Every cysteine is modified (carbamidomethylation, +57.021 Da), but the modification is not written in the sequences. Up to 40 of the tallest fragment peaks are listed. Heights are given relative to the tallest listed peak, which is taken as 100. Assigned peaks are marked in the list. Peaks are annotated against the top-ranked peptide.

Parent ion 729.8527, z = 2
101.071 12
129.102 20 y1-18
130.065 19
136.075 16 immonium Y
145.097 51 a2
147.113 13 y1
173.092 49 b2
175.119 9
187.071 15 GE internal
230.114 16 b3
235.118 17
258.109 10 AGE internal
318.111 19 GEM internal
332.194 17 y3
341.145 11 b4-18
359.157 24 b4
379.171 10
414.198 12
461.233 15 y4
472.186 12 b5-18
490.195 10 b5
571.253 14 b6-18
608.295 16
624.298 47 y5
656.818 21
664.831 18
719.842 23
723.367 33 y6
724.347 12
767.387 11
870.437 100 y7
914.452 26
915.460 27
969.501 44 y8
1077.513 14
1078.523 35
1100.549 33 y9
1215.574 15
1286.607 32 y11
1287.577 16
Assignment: TAGEMVFVYENAK - very high, 99%
Modified residues: none | Formula: C65H99N15O21S | Mass error: +3.3 ppm | From protein: BTB/POZ domain-containing protein 10 (BTBD10, Q9BSF8) | Residues: 145-157 | Taxon: Homo sapiens | Neutral mass: 1457.691 Da

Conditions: Sample origin: Homo sapiens. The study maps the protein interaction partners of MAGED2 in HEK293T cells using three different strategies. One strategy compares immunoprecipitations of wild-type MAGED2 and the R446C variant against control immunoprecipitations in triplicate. Sample details: strain: HEK293T; material: cells. The sample was digested using trypsin. Dissociation method: HCD.